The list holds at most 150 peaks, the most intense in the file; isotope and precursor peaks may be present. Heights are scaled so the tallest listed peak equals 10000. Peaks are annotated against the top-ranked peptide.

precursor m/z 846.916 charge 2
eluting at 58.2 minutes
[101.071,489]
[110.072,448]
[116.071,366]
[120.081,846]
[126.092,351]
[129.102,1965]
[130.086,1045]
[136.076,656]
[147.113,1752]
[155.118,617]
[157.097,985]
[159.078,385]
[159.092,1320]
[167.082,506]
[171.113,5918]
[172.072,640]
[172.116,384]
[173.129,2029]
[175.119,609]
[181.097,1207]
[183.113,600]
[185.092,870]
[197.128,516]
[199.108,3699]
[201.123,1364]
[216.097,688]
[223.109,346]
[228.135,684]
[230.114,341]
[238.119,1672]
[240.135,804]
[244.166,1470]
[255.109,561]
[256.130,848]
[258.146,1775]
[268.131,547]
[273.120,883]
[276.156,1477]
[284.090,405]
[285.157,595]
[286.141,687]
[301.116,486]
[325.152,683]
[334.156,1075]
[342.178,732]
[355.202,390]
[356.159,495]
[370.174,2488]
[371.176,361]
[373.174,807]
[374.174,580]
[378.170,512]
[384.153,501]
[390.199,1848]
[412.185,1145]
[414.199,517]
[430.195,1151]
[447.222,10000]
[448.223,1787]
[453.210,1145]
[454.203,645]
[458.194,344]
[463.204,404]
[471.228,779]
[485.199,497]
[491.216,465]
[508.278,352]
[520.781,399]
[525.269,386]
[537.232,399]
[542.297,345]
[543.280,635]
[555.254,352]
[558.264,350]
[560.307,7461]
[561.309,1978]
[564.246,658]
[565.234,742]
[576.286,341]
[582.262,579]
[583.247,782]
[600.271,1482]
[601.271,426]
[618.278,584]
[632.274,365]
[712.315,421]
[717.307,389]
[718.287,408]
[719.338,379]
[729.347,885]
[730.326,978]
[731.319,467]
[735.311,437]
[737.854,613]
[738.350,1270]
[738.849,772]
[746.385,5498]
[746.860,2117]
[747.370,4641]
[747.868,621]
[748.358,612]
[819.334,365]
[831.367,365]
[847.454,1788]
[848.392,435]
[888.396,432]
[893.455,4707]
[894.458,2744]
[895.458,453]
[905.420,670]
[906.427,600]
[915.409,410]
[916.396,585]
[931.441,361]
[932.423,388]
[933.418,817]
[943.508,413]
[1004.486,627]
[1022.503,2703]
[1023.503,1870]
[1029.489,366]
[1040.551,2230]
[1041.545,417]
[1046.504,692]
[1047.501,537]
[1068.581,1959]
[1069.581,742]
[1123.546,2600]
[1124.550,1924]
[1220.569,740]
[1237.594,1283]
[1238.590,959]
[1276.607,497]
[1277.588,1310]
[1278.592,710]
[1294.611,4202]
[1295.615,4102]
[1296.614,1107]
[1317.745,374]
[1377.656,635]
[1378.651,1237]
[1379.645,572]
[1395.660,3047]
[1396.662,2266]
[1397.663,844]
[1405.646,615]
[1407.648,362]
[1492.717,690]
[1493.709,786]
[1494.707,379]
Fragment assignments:
147.11: y1
276.16: y2
390.20: y3
447.22: y4
560.31: y5
746.39: y6
893.46: y7
1022.50: y8
1123.55: y9
1237.59: y10
1294.61: y11
1395.66: y12
1492.72: y13
746.86: y13(2+)
201.12: b2
129.10: y1-H2O
130.09: y1-NH3
258.15: y2-H2O
373.17: y3-NH3
430.20: y4-NH3
542.30: y5-H2O
543.28: y5-NH3
1004.49: y8-H2O
1220.57: y10-NH3
1276.61: y11-H2O
1277.59: y11-NH3
1377.66: y12-H2O
737.85: y13-H2O(2+)
738.35: y13-NH3(2+)
183.11: b2-H2O
173.13: a2
157.10: int(SP-CO)
159.08: int(TG)
167.08: int(SP-H2O)
171.11: int(LG)
172.07: int(GN)
181.10: int(PT-H2O)
185.09: int(SP)
199.11: int(PT)
216.10: int(NT)
238.12: int(PTG-H2O)
255.11: int(TGN-H2O)
256.13: int(PTG)
268.13: int(SPT-H2O)
273.12: int(TGN)
285.16: int(LGN)
286.14: int(SPT)
301.12: int(GNE)
334.16: int(FW)
370.17: int(PTGN)
378.17: int(TEF)
414.20: int(LGNE)
564.25: int(TEFW)
576.29: int(EFWL)
120.08: imm F
159.09: imm W
172.12: int(LG) isotope
371.18: int(PTGN) isotope
448.22: y4 isotope
561.31: y5 isotope
738.85: y13-NH3(2+) isotope
894.46: y7 isotope
895.46: y7 2nd isotope
1023.50: y8 isotope
1124.55: y9 isotope
1238.59: y10 isotope
1278.59: y11-NH3 isotope
1295.62: y11 isotope
1296.61: y11 2nd isotope
1396.66: y12 isotope
1397.66: y12 2nd isotope
1493.71: y13 isotope
1494.71: y13 2nd isotope
Peptide: LSPTGNTEFWLGNEK
Reliability: 99%
Modifications: none | Formula: C76H113N19O25 | Calculated mass: 1691.8155 Da | Intensity explained: 70% | Cleavages seen: 13 of 14 | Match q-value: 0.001 | Measured neutral mass: 1691.817 Da | Cleavage: one end was not made by the enzyme | Stretches of unproven order: L1-S2

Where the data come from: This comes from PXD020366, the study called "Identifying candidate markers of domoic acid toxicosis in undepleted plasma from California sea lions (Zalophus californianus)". The sample originates from Zalophus californianus. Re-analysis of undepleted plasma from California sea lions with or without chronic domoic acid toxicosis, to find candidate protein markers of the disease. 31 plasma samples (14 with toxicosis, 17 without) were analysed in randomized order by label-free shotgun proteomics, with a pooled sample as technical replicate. Protease for the digest: trypsin. Instrument for these spectra: Orbitrap Fusion Lumos.